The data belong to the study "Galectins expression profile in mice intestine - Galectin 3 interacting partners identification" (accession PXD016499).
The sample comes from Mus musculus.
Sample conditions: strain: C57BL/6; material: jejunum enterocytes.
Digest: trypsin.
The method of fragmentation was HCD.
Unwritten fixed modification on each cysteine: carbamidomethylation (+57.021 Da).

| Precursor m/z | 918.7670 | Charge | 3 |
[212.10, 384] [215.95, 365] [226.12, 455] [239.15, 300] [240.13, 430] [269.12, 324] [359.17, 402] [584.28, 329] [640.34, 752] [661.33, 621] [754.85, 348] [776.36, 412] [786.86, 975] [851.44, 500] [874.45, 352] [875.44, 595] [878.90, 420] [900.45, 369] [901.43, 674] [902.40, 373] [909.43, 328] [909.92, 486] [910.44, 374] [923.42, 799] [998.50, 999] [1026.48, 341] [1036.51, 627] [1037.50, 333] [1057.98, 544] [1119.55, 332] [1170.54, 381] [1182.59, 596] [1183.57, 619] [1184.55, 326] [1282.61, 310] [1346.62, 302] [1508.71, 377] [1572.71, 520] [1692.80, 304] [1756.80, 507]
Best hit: ASQKPQPNFPSPEYM[Oxidation]IFDHEFTK
Estimated confidence: 99%
Modifications: oxidation on M15
Molecular formula: C126H180N30O38S
Theoretical neutral mass: 2753.2796 Da
Matched intensity: 67%
Bonds covered: 10 of 22
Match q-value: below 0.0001
Protein's organism: Mus musculus
Measured neutral mass: 2753.279 Da
Order not fixed by the main ion series: A1-K4, P5-Q6, P7-N8, P10-S11, P12-E13, Y14-M15, H19-K23
Assigned peaks: 661.33 y5, 776.36 y6, 923.42 y7, 1036.51 y8, 1346.62 y10, 1572.71 y12, 786.86 y12^2+, 1756.80 y14, 878.90 y14^2+, 1057.98 y17^2+, 1170.54 y19^2+, 640.34 b6, 851.44 b8, 998.50 b9, 1182.59 b11, 1119.55 y9-CH4SO, 1282.61 y10-CH4SO, 1508.71 y12-CH4SO, 754.85 y12-CH4SO^2+, 1692.80 y14-CH4SO, 269.12 b3-H2O, 212.10 int(PN), 226.12 int(PQ), 359.17 int(PNF), 584.28 int(PQPNF)